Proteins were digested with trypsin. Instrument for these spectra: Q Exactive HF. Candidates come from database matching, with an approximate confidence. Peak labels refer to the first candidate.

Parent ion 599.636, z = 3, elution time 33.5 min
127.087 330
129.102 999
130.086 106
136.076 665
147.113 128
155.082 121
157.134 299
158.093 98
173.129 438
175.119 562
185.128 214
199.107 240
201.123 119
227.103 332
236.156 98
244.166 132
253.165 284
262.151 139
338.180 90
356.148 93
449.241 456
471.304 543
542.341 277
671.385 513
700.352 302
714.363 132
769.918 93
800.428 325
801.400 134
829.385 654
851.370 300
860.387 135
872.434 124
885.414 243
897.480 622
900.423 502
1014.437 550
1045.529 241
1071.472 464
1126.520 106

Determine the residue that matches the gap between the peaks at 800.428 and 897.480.
The separation is 97.052, consistent with proline (P) at residue mass 97.053.

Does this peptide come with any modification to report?
No.

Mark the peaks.
158.093 y1-NH3, 173.129 LS-CO internal, 175.119 y1, 199.107 PE-CO internal, 201.123 LS internal, 227.103 PE internal, 236.156 y4²⁺, 356.148 PEE internal, 449.241 y8²⁺, 471.304 y4, 542.341 y5, 671.385 y6, 700.352 b6, 800.428 y7, 829.385 b7, 872.434 a8, 897.480 y8, 900.423 b8, 1126.520 b10

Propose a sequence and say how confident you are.
DMRPLSEAPEEAPKAR
Certainty: secure, 99%